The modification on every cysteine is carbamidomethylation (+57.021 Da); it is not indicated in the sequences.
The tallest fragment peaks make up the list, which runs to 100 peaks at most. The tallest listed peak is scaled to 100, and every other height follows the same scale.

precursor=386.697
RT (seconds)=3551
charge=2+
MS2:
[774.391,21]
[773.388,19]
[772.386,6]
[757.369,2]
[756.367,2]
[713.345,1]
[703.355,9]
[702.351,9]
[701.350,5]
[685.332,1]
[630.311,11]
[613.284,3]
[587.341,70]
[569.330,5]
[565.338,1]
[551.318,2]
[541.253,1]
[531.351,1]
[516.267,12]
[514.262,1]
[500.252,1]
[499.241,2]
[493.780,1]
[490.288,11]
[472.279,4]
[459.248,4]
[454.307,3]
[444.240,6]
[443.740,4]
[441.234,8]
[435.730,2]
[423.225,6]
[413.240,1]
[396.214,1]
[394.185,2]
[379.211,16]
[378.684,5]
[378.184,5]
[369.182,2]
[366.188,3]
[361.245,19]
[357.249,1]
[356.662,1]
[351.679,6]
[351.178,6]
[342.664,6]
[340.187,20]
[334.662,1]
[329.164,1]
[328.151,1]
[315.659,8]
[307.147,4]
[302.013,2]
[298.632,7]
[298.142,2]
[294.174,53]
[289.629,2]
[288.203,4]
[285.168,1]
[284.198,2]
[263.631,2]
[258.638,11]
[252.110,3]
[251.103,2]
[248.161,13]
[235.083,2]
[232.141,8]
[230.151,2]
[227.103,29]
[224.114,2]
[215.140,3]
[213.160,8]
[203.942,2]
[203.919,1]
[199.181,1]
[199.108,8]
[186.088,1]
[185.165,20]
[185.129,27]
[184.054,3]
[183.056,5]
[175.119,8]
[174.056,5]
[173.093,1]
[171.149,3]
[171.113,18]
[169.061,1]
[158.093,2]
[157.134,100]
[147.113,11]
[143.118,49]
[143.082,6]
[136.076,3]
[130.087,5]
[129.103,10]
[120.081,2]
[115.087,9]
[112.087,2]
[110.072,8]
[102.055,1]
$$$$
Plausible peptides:
* AANHFGR: confident
Chemical formula: C33H49N13O9 | Calculated mass: 771.3776 Da | Share of listed intensity explained: 18% | Bonds covered: 6 of 6 | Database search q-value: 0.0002 | Source protein: NAD(P) transhydrogenase, mitochondrial (NNT, Q13423) | Protein positions: 207-213 | Cleavage: one end was not made by the enzyme | Order taken from the database: none
Interpreted peaks:
ion	m/z
y1	175.119
y2	232.141
y3	379.211
y4	516.267
y4^2	258.638
y5	630.311
y5^2	315.659
y6	701.350
y6^2	351.178
b2	143.082
b4	394.185
b5	541.253
y1-NH3	158.093
y4-NH3	499.241
y5-NH3	613.284
y5-NH3^2	307.147
y6-NH3^2	342.664
a2	115.087
a4	366.188
precursor-NH3^2	378.184
precursor	772.386
Imm-H	110.072
Imm-R-NH3	112.087
Imm-F	120.081

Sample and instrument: Biological source: Homo sapiens. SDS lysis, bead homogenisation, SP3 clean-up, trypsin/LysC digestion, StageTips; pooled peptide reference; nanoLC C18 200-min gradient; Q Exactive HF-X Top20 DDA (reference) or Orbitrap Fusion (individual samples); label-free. Sample conditions: run type: pooled QC; method: Q Exactive HF-X, label-free data-dependent acquisition, unfractionated. Protein cleavage by trypsin. The peptide ions were fragmented by HCD.